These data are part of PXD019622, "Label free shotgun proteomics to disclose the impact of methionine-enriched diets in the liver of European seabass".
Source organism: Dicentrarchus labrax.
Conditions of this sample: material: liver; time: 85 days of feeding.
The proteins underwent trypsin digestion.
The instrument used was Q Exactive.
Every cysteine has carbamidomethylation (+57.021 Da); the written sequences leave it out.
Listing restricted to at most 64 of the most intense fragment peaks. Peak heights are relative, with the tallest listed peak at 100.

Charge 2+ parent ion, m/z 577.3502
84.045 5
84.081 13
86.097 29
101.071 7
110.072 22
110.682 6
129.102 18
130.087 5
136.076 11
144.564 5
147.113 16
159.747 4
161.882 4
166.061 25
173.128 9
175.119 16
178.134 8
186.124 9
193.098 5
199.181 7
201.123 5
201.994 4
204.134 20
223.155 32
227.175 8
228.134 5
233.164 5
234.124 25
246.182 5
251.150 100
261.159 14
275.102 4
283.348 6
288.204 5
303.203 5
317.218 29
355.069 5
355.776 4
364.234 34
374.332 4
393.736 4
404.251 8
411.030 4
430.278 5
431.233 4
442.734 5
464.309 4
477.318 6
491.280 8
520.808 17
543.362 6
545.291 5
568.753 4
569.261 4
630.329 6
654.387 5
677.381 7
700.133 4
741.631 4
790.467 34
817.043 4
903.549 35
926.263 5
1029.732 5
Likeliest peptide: LHILVSSTGVK, probability 0.99
Elemental formula: C52H92N14O15; Mass error: -0.7 ppm; Protein match: Collagen alpha-1(XII) chain (COL12A1, A0A8C4ID54); Location: 3103-3113; Taxon: Dicentrarchus labrax; Residues the ladder does not order: V5-S6
Assigned peaks:
imm K-NH3 84.081
imm L/I 86.097
imm H 110.072
y1-H2O 129.102
y1-NH3 130.087
y1 147.113
int(IL-CO) 199.181
a2 223.155
int(IL) 227.175
y2 246.182
b2 251.150
y3 303.203
b3 364.234
y4 404.251
b4 477.318
y5 491.280
y10^2+ 520.808
y7 677.381
y8 790.467
y9 903.549